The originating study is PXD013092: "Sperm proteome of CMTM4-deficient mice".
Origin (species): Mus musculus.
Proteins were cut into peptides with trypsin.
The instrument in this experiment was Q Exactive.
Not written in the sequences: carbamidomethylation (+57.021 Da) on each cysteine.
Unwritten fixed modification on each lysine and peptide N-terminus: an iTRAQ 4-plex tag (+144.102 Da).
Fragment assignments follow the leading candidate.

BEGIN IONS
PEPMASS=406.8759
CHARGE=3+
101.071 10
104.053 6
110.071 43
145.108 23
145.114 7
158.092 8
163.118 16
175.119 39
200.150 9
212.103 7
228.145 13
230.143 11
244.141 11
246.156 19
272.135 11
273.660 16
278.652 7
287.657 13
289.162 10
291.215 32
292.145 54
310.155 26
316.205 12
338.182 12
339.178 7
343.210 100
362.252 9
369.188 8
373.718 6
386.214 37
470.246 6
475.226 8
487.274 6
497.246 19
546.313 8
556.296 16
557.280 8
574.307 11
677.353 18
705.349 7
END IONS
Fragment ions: {"immonium Q": 101.071, "immonium M": 104.053, "whole tag": 145.108, "y1-NH3": 158.092, "y1": 175.119, "b3 2+": 244.141, "y2-NH3": 272.135, "b4-H2O 2+": 278.652, "b4 2+": 287.657, "y2": 289.162, "y3-NH3": 369.188, "y3": 386.214, "b3-NH3": 470.246, "b3": 487.274, "y4-NH3": 497.246, "a4": 546.313, "b4-H2O": 556.296, "b4-NH3": 557.280, "b4": 574.307, "a5": 677.353, "b5": 705.349}
Assignment: RGESMQPNR
Estimated confidence: 99%
Elemental formula: C45[13C]3H83N18[15N]O16S | Calculated mass: 1217.6057 Da | Mass error: +0.1 ppm | Share of listed intensity explained: 41% | Bonds covered: 6 of 8 | Residues whose order the peaks leave open: R1-E3